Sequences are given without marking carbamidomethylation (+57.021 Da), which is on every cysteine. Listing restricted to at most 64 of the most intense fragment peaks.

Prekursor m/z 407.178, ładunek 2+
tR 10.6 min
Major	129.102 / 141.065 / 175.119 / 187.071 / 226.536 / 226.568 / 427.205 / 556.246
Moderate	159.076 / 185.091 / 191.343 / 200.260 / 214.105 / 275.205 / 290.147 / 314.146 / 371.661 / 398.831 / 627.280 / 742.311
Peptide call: ADAEHDR - very strong
Modified residues: none; Calculated monoisotopic mass: 812.3413 Da; Explained intensity: 46%; Cleavages seen: 6 of 6; Source protein: GOLD domain-containing protein (FOMPIDRAFT_1030349, S8FH54); Residues: 132-138; Order not fixed by the main ion series: none
Annotation: [(427.205, "y_3"), (187.071, "b_2"), (175.119, "y_1"), (556.246, "y_4"), (159.076, "a_2"), (627.280, "y_5"), (314.146, "y_5²⁺"), (290.147, "y_2"), (742.311, "y_6"), (371.661, "y_6²⁺")]

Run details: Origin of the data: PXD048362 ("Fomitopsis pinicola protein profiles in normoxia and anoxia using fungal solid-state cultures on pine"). This sample is of Fomitopsis pinicola origin. Digested with trypsin. Acquired on Orbitrap Exploris 480.